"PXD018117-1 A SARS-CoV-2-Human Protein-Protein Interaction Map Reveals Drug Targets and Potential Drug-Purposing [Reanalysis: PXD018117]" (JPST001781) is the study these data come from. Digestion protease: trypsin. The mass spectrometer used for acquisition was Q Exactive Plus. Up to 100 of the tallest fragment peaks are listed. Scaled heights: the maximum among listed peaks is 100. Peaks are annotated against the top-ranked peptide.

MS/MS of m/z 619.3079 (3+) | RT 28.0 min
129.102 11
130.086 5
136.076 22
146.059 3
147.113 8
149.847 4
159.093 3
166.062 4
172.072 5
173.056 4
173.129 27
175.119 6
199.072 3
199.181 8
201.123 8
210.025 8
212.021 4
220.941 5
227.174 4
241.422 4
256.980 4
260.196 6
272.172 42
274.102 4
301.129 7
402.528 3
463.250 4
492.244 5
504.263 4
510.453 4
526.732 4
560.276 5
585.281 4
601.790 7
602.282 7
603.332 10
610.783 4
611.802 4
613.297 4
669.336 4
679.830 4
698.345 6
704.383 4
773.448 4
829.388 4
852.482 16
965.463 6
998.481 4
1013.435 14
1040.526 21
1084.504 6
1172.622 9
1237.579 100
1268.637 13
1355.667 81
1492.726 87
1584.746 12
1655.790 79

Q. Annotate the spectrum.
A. 136.076 imm. Y; 159.093 imm. W; 173.129 a2; 175.119 y1; 201.123 b2; 272.172 y2; 301.129 internal YH; 613.297 prec-H2O+++; 669.336 b6-H2O; 698.345 y6; 1040.526 y8; 1268.637 y10; 1355.667 y11; 1492.726 y12; 1584.746 b13; 1655.790 y13

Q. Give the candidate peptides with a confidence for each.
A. SLYHSVEWRPAEEPR
Estimated probability: 99%

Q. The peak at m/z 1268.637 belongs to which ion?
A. That's y10 at m/z 1268.637, in other words the last 10 residues (VEWRPAEEPR), charge 1+.